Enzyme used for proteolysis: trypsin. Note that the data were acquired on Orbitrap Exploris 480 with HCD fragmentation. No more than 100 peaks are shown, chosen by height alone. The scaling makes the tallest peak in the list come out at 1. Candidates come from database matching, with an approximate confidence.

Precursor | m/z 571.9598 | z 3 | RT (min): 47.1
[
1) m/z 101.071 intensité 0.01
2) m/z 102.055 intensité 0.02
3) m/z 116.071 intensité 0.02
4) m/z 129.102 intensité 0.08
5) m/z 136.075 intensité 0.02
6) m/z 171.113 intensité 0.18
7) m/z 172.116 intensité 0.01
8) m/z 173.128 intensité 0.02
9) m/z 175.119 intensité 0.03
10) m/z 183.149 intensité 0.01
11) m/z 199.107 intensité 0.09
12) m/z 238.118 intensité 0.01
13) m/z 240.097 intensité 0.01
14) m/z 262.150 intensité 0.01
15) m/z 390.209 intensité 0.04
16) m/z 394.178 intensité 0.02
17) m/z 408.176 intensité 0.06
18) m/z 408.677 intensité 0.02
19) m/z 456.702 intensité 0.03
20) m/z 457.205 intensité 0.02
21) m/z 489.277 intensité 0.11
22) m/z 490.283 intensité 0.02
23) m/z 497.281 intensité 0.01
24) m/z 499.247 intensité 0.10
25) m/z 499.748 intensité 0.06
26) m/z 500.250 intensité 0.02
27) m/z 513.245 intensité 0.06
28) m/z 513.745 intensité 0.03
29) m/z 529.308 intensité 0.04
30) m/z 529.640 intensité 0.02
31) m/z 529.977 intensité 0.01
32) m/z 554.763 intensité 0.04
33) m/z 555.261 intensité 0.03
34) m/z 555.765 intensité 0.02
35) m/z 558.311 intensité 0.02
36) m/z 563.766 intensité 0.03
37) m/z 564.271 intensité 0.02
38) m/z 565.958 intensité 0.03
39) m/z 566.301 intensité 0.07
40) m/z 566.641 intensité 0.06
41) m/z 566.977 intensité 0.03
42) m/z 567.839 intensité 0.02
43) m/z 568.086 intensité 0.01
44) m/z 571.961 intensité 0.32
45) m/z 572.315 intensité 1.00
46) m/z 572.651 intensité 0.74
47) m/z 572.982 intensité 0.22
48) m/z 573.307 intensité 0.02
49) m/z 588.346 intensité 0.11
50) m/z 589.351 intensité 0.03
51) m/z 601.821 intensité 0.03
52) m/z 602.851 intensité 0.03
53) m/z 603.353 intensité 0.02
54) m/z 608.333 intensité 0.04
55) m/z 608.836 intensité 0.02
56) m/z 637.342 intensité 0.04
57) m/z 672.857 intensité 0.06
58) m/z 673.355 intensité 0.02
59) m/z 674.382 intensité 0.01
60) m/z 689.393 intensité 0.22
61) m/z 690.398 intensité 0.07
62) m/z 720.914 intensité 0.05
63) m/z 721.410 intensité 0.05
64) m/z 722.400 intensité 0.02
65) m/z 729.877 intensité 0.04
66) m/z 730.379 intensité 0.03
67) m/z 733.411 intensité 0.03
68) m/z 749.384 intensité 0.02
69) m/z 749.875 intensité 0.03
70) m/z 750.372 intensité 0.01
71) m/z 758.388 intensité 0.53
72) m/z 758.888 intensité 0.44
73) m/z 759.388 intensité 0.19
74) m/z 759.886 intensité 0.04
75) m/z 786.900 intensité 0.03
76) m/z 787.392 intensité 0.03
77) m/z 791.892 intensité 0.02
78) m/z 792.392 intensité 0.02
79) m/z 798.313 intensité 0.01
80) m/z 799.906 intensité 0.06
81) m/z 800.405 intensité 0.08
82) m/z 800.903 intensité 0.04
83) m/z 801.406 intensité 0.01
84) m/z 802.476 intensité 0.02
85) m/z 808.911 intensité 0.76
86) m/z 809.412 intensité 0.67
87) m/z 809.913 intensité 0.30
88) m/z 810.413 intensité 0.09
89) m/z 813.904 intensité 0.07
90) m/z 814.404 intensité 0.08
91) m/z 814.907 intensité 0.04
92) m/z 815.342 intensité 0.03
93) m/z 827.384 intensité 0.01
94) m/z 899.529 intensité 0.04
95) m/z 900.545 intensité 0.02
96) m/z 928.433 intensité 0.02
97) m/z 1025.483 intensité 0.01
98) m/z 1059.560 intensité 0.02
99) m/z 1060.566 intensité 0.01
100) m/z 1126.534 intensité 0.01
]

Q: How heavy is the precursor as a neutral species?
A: Result 1712.858 Da; calc: (m/z − 1.00728) × 3.

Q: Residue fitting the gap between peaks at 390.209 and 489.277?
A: The step is 99.068; valine (V) has residue mass 99.068 and matches it.

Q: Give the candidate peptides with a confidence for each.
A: PTGNERC[Carbamidomethyl]PLTVVQSR 0.99

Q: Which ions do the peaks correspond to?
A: 175.119 [y1 +R], 262.150 [y2 +S], 390.209 [y3 +Q], 489.277 [y4 +V], 588.346 [y5 +V], 689.393 [y6 +T], 802.476 [y7 +L], 899.529 [y8 +P], 1059.560 [y9 +C[Carbamidomethyl]], 608.333 [y10^2 +R], 672.857 [y11^2 +E], 729.877 [y12^2 +N], 758.388 [y13^2 +G], 808.911 [y14^2 +T], 199.107 [b2 +PT], 815.342 [b7], 408.176 [b7^2], 456.702 [b8^2 +P], 1025.483 [b9 +L], 513.245 [b9^2], 1126.534 [b10 +T], 563.766 [b10^2], 749.384 [y13-H2O^2], 749.875 [y13-NH3^2], 799.906 [y14-H2O^2], 800.405 [y14-NH3^2], 238.118 [b3-H2O], 798.313 [b7-NH3], 554.763 [b10-H2O^2], 171.113 [a2], 565.958 [precursor-H2O^3], 571.961 [precursor^3], 101.071 [Q immonium], 102.055 [E immonium], 172.116 [a2 iso1], 408.677 [b7^2 iso1], 457.205 [b8^2 iso1], 490.283 [y4 iso1], 513.745 [b9^2 iso1], 555.261 [b10-H2O^2 iso1], 555.765 [b10-H2O^2 iso2], 564.271 [b10^2 iso1], 589.351 [y5 iso1], 608.836 [y10^2 iso1], 673.355 [y11^2 iso1], 690.398 [y6 iso1], 730.379 [y12^2 iso1], 750.372 [y13-NH3^2 iso1], 758.888 [y13^2 iso1], 759.388 [y13^2 iso2], 759.886 [y13^2 iso3], 800.903 [y14-NH3^2 iso1], 801.406 [y14-NH3^2 iso2], 809.412 [y14^2 iso1], 809.913 [y14^2 iso2], 810.413 [y14^2 iso3], 1060.566 [y9 iso1]

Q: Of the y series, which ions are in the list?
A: y1, y2, y3, y4, y5, y6, y7, y8, y9, y10, y11, y12, y13 and y14.

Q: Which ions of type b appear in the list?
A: b2, b7, b8, b9 and b10.